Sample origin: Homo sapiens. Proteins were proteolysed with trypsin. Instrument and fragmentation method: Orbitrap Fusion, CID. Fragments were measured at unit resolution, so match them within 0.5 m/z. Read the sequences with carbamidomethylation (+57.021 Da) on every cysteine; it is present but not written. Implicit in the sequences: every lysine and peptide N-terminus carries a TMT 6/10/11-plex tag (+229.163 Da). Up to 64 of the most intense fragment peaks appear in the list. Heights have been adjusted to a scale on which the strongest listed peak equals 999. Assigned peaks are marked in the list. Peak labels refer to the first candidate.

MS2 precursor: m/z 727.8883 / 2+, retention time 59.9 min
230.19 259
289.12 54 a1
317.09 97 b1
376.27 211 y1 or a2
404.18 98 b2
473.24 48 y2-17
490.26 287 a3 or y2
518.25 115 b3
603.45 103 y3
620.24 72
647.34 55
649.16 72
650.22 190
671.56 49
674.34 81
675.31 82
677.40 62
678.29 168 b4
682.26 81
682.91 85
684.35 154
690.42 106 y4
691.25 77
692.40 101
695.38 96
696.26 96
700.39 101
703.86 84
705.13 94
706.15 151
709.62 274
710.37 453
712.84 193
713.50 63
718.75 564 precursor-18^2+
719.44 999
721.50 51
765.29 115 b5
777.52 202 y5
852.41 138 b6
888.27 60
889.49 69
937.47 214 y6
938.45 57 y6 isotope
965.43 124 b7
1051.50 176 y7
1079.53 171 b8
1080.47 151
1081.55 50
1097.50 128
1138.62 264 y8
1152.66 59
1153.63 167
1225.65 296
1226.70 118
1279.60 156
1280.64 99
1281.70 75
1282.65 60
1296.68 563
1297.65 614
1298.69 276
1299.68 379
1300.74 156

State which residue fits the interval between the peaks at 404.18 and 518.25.
The difference is 114.07, which corresponds to asparagine (N), residue mass 114.04.

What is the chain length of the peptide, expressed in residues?
It has 9 residues.

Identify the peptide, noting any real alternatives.
1. SSNCSSLNK (0.99)

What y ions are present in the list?
y3, y4, y5, y6, y7 and y8.

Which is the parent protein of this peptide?
Selenocysteine insertion sequence-binding protein 2-like (SECISBP2L, Q93073), residues 1081 to 1089.